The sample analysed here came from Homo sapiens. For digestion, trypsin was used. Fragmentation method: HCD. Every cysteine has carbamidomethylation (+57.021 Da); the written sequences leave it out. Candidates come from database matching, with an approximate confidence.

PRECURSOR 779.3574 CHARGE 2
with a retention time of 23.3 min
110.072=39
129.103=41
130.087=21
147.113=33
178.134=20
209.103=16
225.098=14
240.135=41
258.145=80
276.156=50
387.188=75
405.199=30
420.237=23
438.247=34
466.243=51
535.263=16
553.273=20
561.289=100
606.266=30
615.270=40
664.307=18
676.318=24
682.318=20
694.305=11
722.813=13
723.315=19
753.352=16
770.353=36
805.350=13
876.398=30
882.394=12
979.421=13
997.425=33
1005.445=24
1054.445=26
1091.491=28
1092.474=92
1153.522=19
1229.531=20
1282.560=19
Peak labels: 147.11 y1 +K, 276.16 y2 +E, 405.20 y3 +E, 561.29 y5 +GV, 676.32 y6 +N[+0.9840], 876.40 y8 +AE, 1005.45 y9 +E, 1092.47 y10 +S, 1229.53 y11 +H, 615.27 y11++, 694.31 y13++ +SA, 722.81 y14++ +G, 258.15 b3 +LGS, 466.24 b5 +AH, 553.27 b6 +S, 682.32 b7 +E, 753.35 b8 +A, 882.39 b9 +E, 997.43 b10 +N[+0.9840], 1054.45 b11 +G, 1153.52 b12 +V, 1282.56 b13 +E, 129.10 y1-H2O, 130.09 y1-NH3, 387.19 y3-H2O, 606.27 y11-H2O++, 240.14 b3-H2O, 535.26 b6-H2O, 664.31 b7-H2O, 979.42 b10-H2O, 438.25 a5, 770.35 precursor-H2O++, 209.10 int. AH, 225.10 int. HS, 110.07 immonium H, 723.32 y14++ 13C
First choice: LGSAHSEAEN[+0.9840]GVEEK
Probability: 0.99
PTMs: deamidation on N10 | Precursor error: +3.1 ppm | Intensity explained: 93% | Backbone bonds with an ion: 14 of 14 | Organism: Homo sapiens